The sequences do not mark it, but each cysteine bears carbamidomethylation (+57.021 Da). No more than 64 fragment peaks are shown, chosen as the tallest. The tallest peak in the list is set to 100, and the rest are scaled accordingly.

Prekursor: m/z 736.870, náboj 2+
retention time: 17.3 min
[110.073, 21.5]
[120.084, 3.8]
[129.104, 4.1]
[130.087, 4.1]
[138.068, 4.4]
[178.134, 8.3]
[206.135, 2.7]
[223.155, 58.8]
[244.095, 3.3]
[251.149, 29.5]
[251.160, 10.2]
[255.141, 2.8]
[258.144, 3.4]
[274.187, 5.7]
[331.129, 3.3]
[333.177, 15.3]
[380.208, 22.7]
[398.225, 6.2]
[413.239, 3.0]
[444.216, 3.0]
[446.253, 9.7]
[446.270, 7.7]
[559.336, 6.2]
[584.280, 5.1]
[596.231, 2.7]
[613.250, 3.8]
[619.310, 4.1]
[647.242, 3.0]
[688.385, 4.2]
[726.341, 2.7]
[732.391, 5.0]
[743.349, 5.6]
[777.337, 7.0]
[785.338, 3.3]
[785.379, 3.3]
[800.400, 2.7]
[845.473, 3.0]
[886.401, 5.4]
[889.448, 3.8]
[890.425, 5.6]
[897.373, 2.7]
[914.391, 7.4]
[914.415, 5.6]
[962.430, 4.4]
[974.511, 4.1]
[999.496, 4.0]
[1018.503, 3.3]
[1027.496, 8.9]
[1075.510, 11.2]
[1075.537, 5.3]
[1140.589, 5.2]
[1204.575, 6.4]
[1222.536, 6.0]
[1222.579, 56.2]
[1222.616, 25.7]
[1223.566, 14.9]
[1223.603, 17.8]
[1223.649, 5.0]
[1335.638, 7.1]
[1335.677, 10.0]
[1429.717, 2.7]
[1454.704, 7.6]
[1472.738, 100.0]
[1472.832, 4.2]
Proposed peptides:
#1 HIFGESNELIGEK [near certain, 99%]
Molecular formula: C65H101N17O22
Bonds covered: 9 of 12
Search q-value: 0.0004
Annotation:
[110.073, 21.5] immonium H
[120.084, 3.8] ?
[129.104, 4.1] ?
[130.087, 4.1] y(1)-NH3
[138.068, 4.4] ?
[178.134, 8.3] ?
[206.135, 2.7] ?
[223.155, 58.8] a(2)
[244.095, 3.3] ?
[251.149, 29.5] b(2)
[251.160, 10.2] ?
[255.141, 2.8] ?
[258.144, 3.4] y(2)-H2O
[274.187, 5.7] ?
[331.129, 3.3] ?
[333.177, 15.3] y(3)
[380.208, 22.7] b(3)-H2O
[398.225, 6.2] b(3)
[413.239, 3.0] internal ELIG
[444.216, 3.0] ?
[446.253, 9.7] y(4)
[446.270, 7.7] ?
[559.336, 6.2] y(5)
[584.280, 5.1] b(5)
[596.231, 2.7] ?
[613.250, 3.8] ?
[619.310, 4.1] ?
[647.242, 3.0] ?
[688.385, 4.2] y(6)
[726.341, 2.7] ?
[732.391, 5.0] ?
[743.349, 5.6] ?
[777.337, 7.0] ?
[785.338, 3.3] ?
[785.379, 3.3] ?
[800.400, 2.7] ?
[845.473, 3.0] ?
[886.401, 5.4] a(8)
[889.448, 3.8] y(8)
[890.425, 5.6] ?
[897.373, 2.7] b(8)-NH3
[914.391, 7.4] b(8)
[914.415, 5.6] ?
[962.430, 4.4] ?
[974.511, 4.1] ?
[999.496, 4.0] ?
[1018.503, 3.3] y(9)
[1027.496, 8.9] b(9)
[1075.510, 11.2] ?
[1075.537, 5.3] y(10)
[1140.589, 5.2] b(10)
[1204.575, 6.4] y(11)-H2O
[1222.536, 6.0] ?
[1222.579, 56.2] y(11)
[1222.616, 25.7] ?
[1223.566, 14.9] ?
[1223.603, 17.8] ?
[1223.649, 5.0] ?
[1335.638, 7.1] ?
[1335.677, 10.0] y(12)
[1429.717, 2.7] ?
[1454.704, 7.6] ?
[1472.738, 100.0] precursor
[1472.832, 4.2] ?

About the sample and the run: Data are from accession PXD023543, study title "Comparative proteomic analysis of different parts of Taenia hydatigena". The material is from Taenia hydatigena. The sample was digested using trypsin. Acquisition was done on TripleTOF 5600.